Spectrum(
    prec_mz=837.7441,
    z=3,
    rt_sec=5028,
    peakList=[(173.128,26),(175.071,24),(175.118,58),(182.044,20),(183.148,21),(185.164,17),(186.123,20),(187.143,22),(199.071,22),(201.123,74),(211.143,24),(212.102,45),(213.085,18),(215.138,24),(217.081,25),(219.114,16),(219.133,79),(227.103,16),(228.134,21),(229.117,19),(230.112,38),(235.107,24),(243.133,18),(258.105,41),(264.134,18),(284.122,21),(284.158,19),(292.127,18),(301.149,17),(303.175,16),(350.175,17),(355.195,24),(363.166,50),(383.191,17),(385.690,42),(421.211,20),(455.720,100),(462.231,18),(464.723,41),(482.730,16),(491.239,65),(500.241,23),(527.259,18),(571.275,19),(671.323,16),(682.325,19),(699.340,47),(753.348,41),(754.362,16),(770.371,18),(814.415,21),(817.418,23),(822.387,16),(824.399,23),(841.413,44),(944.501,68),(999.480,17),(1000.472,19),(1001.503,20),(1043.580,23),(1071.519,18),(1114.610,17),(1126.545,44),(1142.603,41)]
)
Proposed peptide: QKD(cam)QAAAASAAADTISTLDAFTSSL
Match probability: 0.15
Close rivals: (cam)-QKDQAAAASAAADTISTLDAFTSSL 0.10
The peaks do not settle the modification site.
Peak assignments under the best match:
- y2-H2O, 201.123
- AAS-H2O internal, 212.102
- y2, 219.133
- AAS internal, 230.112
- AAD internal, 258.105
- AAAS internal, 301.149
- b6++, 350.175
- b7++, 385.690
- b8++, 421.211
- b9-H2O++, 455.720
- b9++, 464.723
- b10-H2O++, 491.239
- b10++, 500.241
- b11-NH3++, 527.259
- b12++, 571.275
- b6-NH3, 682.325
- b6, 699.340
- b7-NH3, 753.348
- b7, 770.371
- b8-NH3, 824.399
- b8, 841.413
- b10, 999.480

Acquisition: The material is from Phaeodactylum tricornutum. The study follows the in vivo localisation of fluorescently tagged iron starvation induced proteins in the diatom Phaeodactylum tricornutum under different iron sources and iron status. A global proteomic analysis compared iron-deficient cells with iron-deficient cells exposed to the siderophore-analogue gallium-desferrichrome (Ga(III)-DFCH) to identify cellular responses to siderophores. Recorded for this sample: material: cells. Cleavage enzyme: trypsin. The mass spectrometer was Q Exactive Plus.